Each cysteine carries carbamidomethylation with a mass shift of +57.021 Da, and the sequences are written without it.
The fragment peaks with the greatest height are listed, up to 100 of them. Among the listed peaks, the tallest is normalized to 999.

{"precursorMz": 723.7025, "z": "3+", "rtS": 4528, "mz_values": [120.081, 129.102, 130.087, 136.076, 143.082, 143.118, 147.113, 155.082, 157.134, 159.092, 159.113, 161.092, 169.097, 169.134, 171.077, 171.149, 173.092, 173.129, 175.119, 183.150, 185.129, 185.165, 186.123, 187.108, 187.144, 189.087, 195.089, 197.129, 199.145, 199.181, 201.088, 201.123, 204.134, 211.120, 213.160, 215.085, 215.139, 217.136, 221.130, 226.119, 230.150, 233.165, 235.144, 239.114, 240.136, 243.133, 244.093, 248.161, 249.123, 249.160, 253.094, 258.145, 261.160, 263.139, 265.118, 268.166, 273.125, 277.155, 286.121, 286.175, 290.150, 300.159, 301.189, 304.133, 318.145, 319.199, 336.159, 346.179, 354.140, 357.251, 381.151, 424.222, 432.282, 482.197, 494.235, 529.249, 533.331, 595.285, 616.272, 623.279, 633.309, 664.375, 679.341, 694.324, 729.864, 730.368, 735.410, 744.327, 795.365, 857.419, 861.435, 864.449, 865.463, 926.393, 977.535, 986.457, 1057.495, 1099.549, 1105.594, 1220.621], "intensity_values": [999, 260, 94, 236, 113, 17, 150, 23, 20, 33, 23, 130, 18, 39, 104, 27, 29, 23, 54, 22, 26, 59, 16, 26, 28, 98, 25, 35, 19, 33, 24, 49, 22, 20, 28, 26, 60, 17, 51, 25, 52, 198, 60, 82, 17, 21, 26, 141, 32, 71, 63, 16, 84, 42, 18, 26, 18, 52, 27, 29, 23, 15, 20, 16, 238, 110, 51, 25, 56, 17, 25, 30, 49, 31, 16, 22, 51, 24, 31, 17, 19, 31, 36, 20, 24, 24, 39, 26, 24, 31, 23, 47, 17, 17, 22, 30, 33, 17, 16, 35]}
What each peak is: 120.081 immonium F; 129.102 y1-H2O; 130.087 y1-NH3; 136.076 immonium Y; 147.113 y1; 155.082 internal-AT-H2O; 157.134 internal-LA-CO; 161.092 a2; 171.077 b2-H2O; 173.092 internal-AT; 173.129 internal-VT-CO; 185.129 internal-LA; 187.144 internal-TL-CO; 189.087 b2; 197.129 internal-TL-H2O; 201.088 internal-EA; 201.123 internal-VT; 211.120 internal-TH-CO; 215.139 internal-TL; 221.130 internal-TF-CO; 230.150 y2-H2O; 233.165 internal-FI-CO; 235.144 internal-YV-CO; 239.114 internal-TH; 243.133 internal-LE; 244.093 internal-DQ; 248.161 y2; 249.123 internal-TF; 249.160 internal-IY-CO; 253.094 internal-HD; 261.160 internal-FI; 263.139 internal-YV; 268.166 internal-TLA-H2O; 277.155 internal-IY; 286.121 internal-AMT-H2O; 286.175 internal-TLA; 301.189 y3-H2O; 304.133 internal-AMT; 318.145 b3-H2O; 319.199 y3; 336.159 b3; 346.179 internal-MTL; 354.140 internal-THD; 381.151 internal-HDQ; 424.222 y8-NH3 2+; 432.282 y4; 482.197 internal-THDQ; 494.235 internal-HDQL; 533.331 y5; 664.375 y6; 679.341 y12 2+; 729.864 y13 2+; 730.368 y13 2+ iso1; 735.410 y7; 864.449 y8; 977.535 y9; 1105.594 y10; 1220.621 y11
First choice: STFIYVTHDQLEAMTLATK
Probability: 99%
Modifications: none | Theoretical neutral mass: 2168.0824 Da | Share of listed intensity explained: 80% | Bond coverage: 15 of 18 | Order not fixed by the main ion series: S1-T2, I4-V6

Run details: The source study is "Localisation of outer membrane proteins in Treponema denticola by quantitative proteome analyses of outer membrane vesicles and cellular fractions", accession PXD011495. The sample originates from Treponema denticola ATCC 35405. Recorded for this sample: strain: ATCC 35405. The peptides come from proteins digested with trypsin. MS instrument: Q Exactive | fragmentation: HCD.